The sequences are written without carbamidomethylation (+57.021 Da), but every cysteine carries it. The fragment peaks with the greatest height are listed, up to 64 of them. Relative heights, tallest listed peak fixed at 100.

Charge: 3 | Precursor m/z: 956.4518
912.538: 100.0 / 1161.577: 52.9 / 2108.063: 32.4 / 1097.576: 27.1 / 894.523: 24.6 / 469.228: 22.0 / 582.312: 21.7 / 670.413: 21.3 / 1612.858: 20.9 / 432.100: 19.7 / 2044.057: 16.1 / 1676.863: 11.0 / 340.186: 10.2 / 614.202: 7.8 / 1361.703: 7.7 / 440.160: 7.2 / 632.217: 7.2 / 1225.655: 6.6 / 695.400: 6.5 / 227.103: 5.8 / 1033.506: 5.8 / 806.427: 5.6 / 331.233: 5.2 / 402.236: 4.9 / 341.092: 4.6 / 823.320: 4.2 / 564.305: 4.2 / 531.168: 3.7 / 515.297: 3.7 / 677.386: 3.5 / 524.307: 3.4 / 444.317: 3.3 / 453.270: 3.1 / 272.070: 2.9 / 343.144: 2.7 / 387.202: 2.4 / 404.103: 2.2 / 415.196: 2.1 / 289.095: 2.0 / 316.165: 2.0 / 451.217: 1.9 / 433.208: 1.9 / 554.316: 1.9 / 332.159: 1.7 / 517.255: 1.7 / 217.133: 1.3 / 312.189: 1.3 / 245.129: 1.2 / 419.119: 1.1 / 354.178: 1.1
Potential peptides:
1. CQ[Ammonia-loss]CVTQPFSTPFAAKPVVTTM[Oxidation]DGPTK, 40%
2. something else, 60%
Neutral mass: 2866.334 Da
Peak annotations: 1161.577 is y(11) | 2108.063 is y(20) | 1097.576 is y(11)-64 | 432.100 is b(3) | 614.202 is b(5)-18 | 632.217 is b(5) | 402.236 is y(4) | 531.168 is b(4) | 515.297 is internal PFAAK | 272.070 is b(2) | 387.202 is internal PFAA | 404.103 is a(3) | 316.165 is internal PFA | 433.208 is internal PFST | 332.159 is internal PFS | 517.255 is y(5)

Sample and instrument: Biological source: Chlamydomonas reinhardtii. Recorded for this sample: material: cells, membrane-enriched pellet; treatment: control (UV-B blocked); time: 16 h; medium: High Salt Medium. Digestion protease: trypsin. Which instrument? Q Exactive HF.